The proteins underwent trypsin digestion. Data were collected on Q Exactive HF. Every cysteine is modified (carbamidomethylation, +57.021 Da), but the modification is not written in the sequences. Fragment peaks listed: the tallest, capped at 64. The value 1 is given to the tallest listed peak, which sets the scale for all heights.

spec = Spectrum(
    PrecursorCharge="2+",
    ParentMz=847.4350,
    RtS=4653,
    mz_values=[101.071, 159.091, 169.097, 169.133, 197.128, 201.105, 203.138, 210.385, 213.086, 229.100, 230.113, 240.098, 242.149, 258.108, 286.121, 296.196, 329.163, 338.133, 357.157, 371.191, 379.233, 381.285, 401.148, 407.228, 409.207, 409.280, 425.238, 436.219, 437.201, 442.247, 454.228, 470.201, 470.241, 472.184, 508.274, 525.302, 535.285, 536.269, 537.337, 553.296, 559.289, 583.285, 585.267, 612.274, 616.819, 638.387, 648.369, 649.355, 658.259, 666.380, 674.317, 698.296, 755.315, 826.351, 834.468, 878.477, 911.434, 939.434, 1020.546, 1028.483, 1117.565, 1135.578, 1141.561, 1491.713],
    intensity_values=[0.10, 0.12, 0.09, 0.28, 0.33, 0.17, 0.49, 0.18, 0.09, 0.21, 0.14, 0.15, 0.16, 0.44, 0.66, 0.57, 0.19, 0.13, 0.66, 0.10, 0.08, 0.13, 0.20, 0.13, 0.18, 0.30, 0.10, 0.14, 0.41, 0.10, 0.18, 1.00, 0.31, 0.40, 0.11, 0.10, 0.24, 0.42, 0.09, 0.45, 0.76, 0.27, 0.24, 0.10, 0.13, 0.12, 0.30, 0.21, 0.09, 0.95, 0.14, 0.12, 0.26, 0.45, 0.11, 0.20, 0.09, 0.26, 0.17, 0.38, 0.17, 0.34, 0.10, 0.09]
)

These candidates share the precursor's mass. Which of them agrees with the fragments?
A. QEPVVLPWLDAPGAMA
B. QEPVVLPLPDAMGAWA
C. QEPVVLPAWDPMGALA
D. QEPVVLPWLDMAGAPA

Pick C, QEPVVLPAWDPMGALA.

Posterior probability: 0.99
Matched peaks:
| m/z | ion |
|---|---|
| 101.071 | a(1) |
| 159.091 | imm W |
| 169.097 | internal-PA |
| 169.133 | internal-PV-CO |
| 197.128 | internal-PV |
| 201.105 | internal-PM-CO |
| 203.138 | y(2) |
| 213.086 | internal-DP |
| 229.100 | internal-PM |
| 230.113 | a(2) |
| 240.098 | b(2)-H2O |
| 242.149 | internal-GAL |
| 258.108 | b(2) |
| 286.121 | internal-PMG |
| 296.196 | internal-PVV |
| 338.133 | b(3)-NH3 |
| 357.157 | internal-PMGA |
| 401.148 | internal-DPMG |
| 409.280 | internal-PVVL |
| 425.238 | internal-EPVV |
| 436.219 | b(4)-H2O |
| 437.201 | b(4)-NH3 |
| 454.228 | b(4) |
| 470.201 | internal-PAWD |
| 470.241 | internal-PMGAL |
| 525.302 | a(5) |
| 535.285 | b(5)-H2O |
| 536.269 | b(5)-NH3 |
| 553.296 | b(5) |
| 559.289 | y(6) |
| 638.387 | a(6) |
| 648.369 | b(6)-H2O |
| 649.355 | b(6)-NH3 |
| 666.380 | b(6) |
| 674.317 | y(7) |
| 698.296 | internal-PAWDPM |
| 834.468 | b(8) |
| 1020.546 | b(9) |
| 1028.483 | y(10) |
| 1117.565 | b(10)-H2O |
| 1135.578 | b(10) |
| 1141.561 | y(11) |
| 1491.713 | b(14) |